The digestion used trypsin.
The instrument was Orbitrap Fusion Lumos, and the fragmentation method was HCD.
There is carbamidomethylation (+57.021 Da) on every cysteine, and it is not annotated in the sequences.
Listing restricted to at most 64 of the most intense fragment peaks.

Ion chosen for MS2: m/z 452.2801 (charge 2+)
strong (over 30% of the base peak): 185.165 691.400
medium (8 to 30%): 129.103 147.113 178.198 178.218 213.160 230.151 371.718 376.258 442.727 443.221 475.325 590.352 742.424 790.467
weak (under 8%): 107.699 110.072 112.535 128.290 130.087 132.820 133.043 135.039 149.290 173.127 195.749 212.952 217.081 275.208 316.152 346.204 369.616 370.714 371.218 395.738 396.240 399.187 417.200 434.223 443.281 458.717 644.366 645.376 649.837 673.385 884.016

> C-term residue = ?
Lysine, symbol K.

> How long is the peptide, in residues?
Length: 8 residues.

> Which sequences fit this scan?
LVTDVTKK (very strong)

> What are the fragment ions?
[(129.103, "y1-H2O"), (130.087, "y1-NH3"), (147.113, "y1"), (185.165, "a2"), (213.160, "b2"), (217.081, "int TD"), (230.151, "int TK"), (275.208, "y2"), (316.152, "int VTD"), (346.204, "y6++"), (370.714, "b7-NH3++"), (376.258, "y3"), (395.738, "y7++"), (417.200, "int TDVT"), (475.325, "y4"), (590.352, "y5"), (673.385, "y6-H2O"), (691.400, "y6"), (790.467, "y7")]

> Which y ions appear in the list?
y1, y2, y3, y4, y5, y6 and y7.

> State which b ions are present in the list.
b2.

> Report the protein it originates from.
Protein AMBP (AMBP, A0A5F8A822), residues 220 to 227 (not unique: other genes encoding it, 1).

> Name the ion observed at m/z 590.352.
The m/z 590.352 peak is y5, meaning the last 5 residues (DVTKK), charge 1+.